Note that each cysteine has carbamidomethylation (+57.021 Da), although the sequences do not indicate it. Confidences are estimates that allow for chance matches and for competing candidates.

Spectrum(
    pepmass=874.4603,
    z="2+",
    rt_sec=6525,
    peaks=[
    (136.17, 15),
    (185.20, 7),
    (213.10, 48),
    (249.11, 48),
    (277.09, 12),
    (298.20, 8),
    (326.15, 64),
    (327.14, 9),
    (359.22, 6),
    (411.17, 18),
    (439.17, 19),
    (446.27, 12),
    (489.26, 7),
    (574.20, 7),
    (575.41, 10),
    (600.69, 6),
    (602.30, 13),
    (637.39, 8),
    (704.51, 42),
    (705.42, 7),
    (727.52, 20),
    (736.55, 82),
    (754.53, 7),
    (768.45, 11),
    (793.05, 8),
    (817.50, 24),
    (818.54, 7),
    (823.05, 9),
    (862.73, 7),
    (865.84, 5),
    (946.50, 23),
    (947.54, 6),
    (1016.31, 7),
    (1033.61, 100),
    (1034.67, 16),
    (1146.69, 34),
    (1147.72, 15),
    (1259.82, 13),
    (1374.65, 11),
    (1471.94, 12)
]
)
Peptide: YLPDLLSELEESLAR, 99%
Modified residues: none
Chemical formula: C78H126N18O27
Calculated monoisotopic mass: 1746.9040 Da
Precursor error: +1.2 ppm
Intensity explained: 68%
Cleavages seen: 12 of 14
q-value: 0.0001
Source protein: Sulfite reductase [NADPH] hemoprotein beta-component (cysI, A9W4X6)
Measured neutral mass: 1746.906 Da
Stretches of unproven order: L13-R15
Peak annotations: a(2) = 249.11, b(2) = 277.09, y(3) = 359.22, y(4) = 446.27, b(4) = 489.26, y(5) = 575.41, b(5) = 602.30, y(6) = 704.51, y(6) isotope = 705.42, y(13)-H2O++ = 727.52, y(13)++ = 736.55, y(14)++ = 793.05, y(7) = 817.50, y(7) isotope = 818.54, y(8) = 946.50, y(8) isotope = 947.54, y(9) = 1033.61, y(9) isotope = 1034.67, y(10) = 1146.69, y(10) isotope = 1147.72, y(11) = 1259.82, y(12) = 1374.65, y(13) = 1471.94

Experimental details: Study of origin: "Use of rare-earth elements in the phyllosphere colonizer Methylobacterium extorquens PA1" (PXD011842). The sample was sourced from Methylorubrum extorquens PA1. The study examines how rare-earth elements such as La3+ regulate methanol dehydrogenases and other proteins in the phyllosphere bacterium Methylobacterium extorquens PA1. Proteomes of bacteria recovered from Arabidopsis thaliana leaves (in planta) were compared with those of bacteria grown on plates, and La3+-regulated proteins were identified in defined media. Conditions of this sample: strain: PA1; material: bacterial cells. Protein cleavage by trypsin. Fragmentation: HCD; instrument: Orbitrap Fusion. The fragment scans are low resolution (about ±0.5 m/z).